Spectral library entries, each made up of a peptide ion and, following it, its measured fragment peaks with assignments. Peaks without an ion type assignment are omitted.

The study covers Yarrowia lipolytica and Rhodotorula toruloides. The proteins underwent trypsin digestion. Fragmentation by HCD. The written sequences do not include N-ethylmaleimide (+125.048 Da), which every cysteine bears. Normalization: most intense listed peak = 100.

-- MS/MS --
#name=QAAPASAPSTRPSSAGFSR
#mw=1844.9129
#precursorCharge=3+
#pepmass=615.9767
141.101 <3> "int(AP-CO)"
169.096 <3> "int(AP)"
172.107 <3> "a2+"
175.118 <2> "y1+"
182.091 <7> "b2-H2O+"
183.075 <3> "b2-NH3+"
200.102 <10> "b2+"
240.133 <1> "int(AAP)"
253.128 <5> "b3-H2O+"
254.113 <5> "b3-NH3+"
256.128 <2> "int(PAS)"
271.139 <12> "b3+"
327.168 <2> "int(APAS)"
351.164 <3> "b4-NH3+"
422.202 <2> "b5-NH3+"
525.933 <19> "y16+++"
549.613 <3> "y17+++"
609.974 <52> "precursor-H2O+++"
625.317 <28> "y12++"
660.836 <10> "y13++"
704.352 <26> "y14++"
739.870 <17> "y15++"
779.389 <2> "y16-H2O++"
788.396 <100> "y16++"
808.390 <3> "y8+"
814.909 <2> "y17-H2O++"
823.915 <31> "y17++"
859.433 <5> "y18++"
1232.608 <2> "y12-NH3+"
Confidence: near certain

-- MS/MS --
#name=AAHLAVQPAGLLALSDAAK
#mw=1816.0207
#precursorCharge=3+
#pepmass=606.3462
110.070 <26> "H immonium"
143.117 <8> "int(AV-CO)"
147.112 <10> "y1+"
171.111 <8> "int(AV)"
199.179 <33> "int(LL-CO)"
226.118 <14> "int(QP)"
227.174 <24> "int(LL)"
289.185 <12> "y3+"
346.197 <19> "b7++"
393.223 <11> "b4+"
394.724 <32> "b8++"
430.239 <10> "b9++"
458.753 <32> "b10++"
464.258 <18> "b5+"
491.246 <32> "y5+"
515.294 <23> "b11++"
563.329 <31> "b6+"
571.838 <15> "b12++"
604.329 <50> "y6+"
675.366 <100> "y7+"
691.388 <89> "b7+"
756.413 <11> "b16-NH3++"
901.532 <11> "y9+"
916.497 <63> "b10+"
958.554 <67> "y10+"
1029.583 <53> "b11+"
1126.645 <31> "y12+"
Confidence: near certain

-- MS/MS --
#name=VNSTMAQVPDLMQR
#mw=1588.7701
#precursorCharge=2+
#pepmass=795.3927
175.118 <4> "y1+"
214.118 <8> "b2+"
283.140 <3> "b3-H2O+"
301.150 <4> "b3+"
303.177 <3> "y2+"
384.188 <7> "b4-H2O+"
434.218 <6> "y3+"
515.226 <3> "b5-H2O+"
547.303 <15> "y4+"
586.266 <3> "b6-H2O+"
662.325 <3> "y5+"
714.323 <4> "b7-H2O+"
715.308 <4> "b7-NH3+"
732.333 <5> "b7+"
742.351 <3> "y6-NH3+"
759.380 <100> "y6+"
786.379 <4> "precursor-H2O++"
813.387 <3> "b8-H2O+"
814.372 <3> "b8-NH3+"
831.400 <6> "b8+"
858.449 <30> "y7+"
968.499 <4> "y8-H2O+"
969.478 <5> "y8-NH3+"
986.506 <33> "y8+"
1057.542 <52> "y9+"
1188.581 <23> "y10+"
1289.635 <8> "y11+"
1376.665 <13> "y12+"
Confidence: near certain

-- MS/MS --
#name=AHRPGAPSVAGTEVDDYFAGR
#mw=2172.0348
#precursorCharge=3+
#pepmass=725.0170
209.102 <14> "b2+"
231.097 <7> "int(TE)"
232.139 <11> "y2+"
295.661 <7> "b6++"
303.177 <11> "y3+"
344.187 <10> "b7++"
365.202 <26> "b3+"
378.697 <20> "b8-H2O++"
387.703 <38> "b8++"
428.231 <31> "b9-H2O++"
437.237 <53> "b9++"
450.245 <23> "y4+"
472.756 <54> "b10++"
501.266 <41> "b11++"
542.785 <32> "b12-H2O++"
551.791 <24> "b12++"
562.319 <8> "a6+"
590.314 <28> "b6+"
606.270 <12> "y11-H2O++"
607.307 <39> "b13-H2O++"
613.309 <35> "y5+"
616.311 <41> "b13++"
656.840 <8> "b14-H2O++"
665.845 <15> "b14++"
719.016 <39> "precursor-H2O+++"
728.336 <39> "y6+"
756.388 <30> "b8-H2O+"
774.398 <26> "b8+"
780.871 <10> "b16++"
843.361 <100> "y7+"
845.471 <23> "a9+"
873.467 <47> "b9+"
916.507 <13> "a10+"
942.430 <97> "y8+"
944.504 <40> "b10+"
973.964 <7> "y19-H2O++"
982.977 <11> "y19++"
1001.525 <24> "b11+"
1053.462 <10> "y9-H2O+"
1071.471 <53> "y9+"
1084.562 <7> "b12-H2O+"
1172.517 <26> "y10+"
1211.526 <19> "y11-H2O+"
1229.539 <71> "y11+"
1231.621 <12> "b13+"
1282.569 <15> "y12-H2O+"
1300.574 <33> "y12+"
Confidence: near certain

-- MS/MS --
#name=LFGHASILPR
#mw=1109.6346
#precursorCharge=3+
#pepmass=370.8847
110.070 <38> "H immonium"
120.080 <31> "F immonium"
158.092 <2> "y1-NH3+"
167.092 <11> "int(GH-CO)"
175.118 <12> "y1+"
181.107 <5> "int(HA-CO)"
195.087 <30> "int(GH)"
201.122 <2> "int(SI)"
209.102 <13> "int(HA)"
233.164 <16> "a2+"
255.144 <18> "y2-NH3+"
266.124 <8> "int(GHA)"
272.170 <27> "y2+"
342.155 <30> "int(FGH)"
353.158 <2> "int(GHAS)"
368.228 <2> "y3-NH3+"
385.254 <19> "y3+"
388.232 <7> "y7-H2O++"
397.237 <53> "y7++"
413.192 <8> "int(FGHA)"
416.743 <4> "y8-H2O++"
425.747 <27> "y8++"
490.277 <11> "y9-H2O++"
498.340 <15> "y4+"
499.282 <40> "y9++"
526.277 <2> "b5+"
585.371 <69> "y5+"
595.299 <6> "b6-H2O+"
613.310 <5> "b6+"
638.397 <6> "y6-H2O+"
656.408 <100> "y6+"
708.383 <3> "b7-H2O+"
726.392 <4> "b7+"
793.467 <6> "y7+"
850.491 <3> "y8+"
Confidence: near certain